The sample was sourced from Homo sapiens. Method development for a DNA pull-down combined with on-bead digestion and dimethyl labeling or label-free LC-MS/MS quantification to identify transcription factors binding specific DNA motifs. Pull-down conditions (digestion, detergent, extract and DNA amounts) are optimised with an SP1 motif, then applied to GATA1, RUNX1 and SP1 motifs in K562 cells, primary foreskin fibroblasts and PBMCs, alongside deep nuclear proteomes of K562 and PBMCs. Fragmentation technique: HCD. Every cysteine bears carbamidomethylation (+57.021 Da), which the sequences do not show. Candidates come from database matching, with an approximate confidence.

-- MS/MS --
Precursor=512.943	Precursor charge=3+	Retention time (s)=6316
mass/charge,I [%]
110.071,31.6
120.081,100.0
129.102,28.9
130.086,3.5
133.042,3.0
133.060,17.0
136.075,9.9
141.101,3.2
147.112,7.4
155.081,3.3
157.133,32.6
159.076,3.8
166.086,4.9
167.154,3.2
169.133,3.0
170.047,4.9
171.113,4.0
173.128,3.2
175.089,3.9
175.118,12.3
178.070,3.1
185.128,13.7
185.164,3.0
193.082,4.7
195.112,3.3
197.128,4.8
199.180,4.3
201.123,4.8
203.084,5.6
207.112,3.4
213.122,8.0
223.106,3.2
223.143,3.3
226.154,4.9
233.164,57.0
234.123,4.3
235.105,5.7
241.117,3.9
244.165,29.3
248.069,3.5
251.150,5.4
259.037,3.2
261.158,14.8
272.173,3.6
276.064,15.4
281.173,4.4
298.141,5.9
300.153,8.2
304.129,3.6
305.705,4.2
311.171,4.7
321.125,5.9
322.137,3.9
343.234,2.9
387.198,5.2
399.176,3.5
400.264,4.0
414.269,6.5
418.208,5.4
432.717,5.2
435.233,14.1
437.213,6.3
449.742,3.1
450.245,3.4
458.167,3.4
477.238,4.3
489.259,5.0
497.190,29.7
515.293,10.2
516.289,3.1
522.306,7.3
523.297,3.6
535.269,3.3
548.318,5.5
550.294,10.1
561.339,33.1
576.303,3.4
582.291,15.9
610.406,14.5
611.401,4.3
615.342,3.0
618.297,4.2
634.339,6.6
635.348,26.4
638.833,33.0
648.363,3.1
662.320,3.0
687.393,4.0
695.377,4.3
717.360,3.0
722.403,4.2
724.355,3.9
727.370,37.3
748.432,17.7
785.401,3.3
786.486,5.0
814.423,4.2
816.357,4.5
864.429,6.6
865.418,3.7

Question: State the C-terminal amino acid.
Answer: K, lysine.

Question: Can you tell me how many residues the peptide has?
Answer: Its length is 13 residues.

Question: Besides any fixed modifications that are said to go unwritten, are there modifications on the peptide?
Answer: No modification to report.

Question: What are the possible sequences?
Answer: FIIGELHPDDRPK
Chance of being right: 0.99
Runners-up: -

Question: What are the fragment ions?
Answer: 147.112 = y1+, 244.165 = y2+, 400.264 = y3+, 515.293 = y4+, 727.370 = y6+, 864.429 = y7+, 432.717 = y7++, 489.259 = y8++, 582.291 = y10++, 638.833 = y11++, 695.377 = y12++, 261.158 = b2+, 129.102 = y1-H2O+, 130.086 = y1-NH3+, 226.154 = y2-H2O+, 233.164 = a2+, 300.153 = IGE internal, 437.213 = GELH internal, 110.071 = H immonium, 120.081 = F immonium

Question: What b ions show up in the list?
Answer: b2.

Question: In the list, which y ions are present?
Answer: y1, y2, y3, y4, y6, y7, y8, y10, y11 and y12.

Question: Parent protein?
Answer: Cytochrome b5 (CYB5A, P00167), residues 79 to 91.

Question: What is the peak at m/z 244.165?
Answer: m/z 244.165 is y2+: the last 2 residues (PK), charge 1+.